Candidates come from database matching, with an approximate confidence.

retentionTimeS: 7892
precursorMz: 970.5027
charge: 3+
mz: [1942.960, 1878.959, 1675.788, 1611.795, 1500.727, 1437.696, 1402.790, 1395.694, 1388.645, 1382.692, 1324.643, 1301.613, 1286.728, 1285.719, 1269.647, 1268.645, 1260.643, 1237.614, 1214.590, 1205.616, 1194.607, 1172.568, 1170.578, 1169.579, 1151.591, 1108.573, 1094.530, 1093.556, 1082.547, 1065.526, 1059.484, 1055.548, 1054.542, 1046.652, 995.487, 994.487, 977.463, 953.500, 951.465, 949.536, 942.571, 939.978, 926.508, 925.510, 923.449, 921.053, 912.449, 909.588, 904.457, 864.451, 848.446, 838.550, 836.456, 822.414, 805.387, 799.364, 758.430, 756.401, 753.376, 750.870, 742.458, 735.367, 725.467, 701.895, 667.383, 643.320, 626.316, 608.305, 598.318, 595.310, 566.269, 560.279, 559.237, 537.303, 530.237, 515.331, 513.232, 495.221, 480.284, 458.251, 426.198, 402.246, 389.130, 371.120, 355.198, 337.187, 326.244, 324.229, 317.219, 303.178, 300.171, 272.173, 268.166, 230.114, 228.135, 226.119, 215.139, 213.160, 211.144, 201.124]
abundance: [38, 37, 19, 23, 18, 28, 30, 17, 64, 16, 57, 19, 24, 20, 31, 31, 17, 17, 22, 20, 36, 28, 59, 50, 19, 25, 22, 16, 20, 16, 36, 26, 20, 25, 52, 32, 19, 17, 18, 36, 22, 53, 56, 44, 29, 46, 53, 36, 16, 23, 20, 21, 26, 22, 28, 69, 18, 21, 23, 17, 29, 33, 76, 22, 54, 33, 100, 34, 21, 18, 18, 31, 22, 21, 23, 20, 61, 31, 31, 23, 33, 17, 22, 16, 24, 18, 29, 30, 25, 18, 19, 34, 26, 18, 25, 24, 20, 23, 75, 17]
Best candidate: AATEGTIPLIPGISTVSELM[Oxidation]LGM[Oxidation]DYGLK
Reliability: 90%
PTMs: oxidation on M20 and oxidation on M23
Formula: C128H213N29O43S2
Mass error: +1.7 ppm
Share of listed intensity explained: 35%
Backbone bonds with an ion: 12 of 27
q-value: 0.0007
Neutral mass: 2908.486 Da
Order not fixed by the main ion series: A1-I10, G12-I13, S14-V16, G22-M23, G26-K28
Fragment annotation: 226.119 -> b3-H2O, 268.166 -> internal IPG, 317.219 -> y3, 324.229 -> internal IPL, 355.198 -> internal PGIS, 480.284 -> y4, 513.232 -> b6-H2O, 595.310 -> y5, 626.316 -> b7-H2O, 735.367 -> y7-CH4SO, 799.364 -> y7, 836.456 -> b9-H2O, 848.446 -> y8-CH4SO, 912.449 -> y8, 923.449 -> y17++, 949.536 -> b10-H2O, 995.487 -> y9-CH4SO, 1059.484 -> y9, 1108.573 -> y10-CH4SO, 1172.568 -> y10, 1237.614 -> y11-CH4SO, 1260.643 -> y24-NH3++, 1301.613 -> y11, 1324.643 -> y12-CH4SO, 1388.645 -> y12, 1611.795 -> y15-CH4SO, 1675.788 -> y15, 1878.959 -> y18-CH4SO, 1942.960 -> y18

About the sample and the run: The digesting enzyme was trypsin. The instrument in this experiment was Q Exactive HF; ions were fragmented by HCD.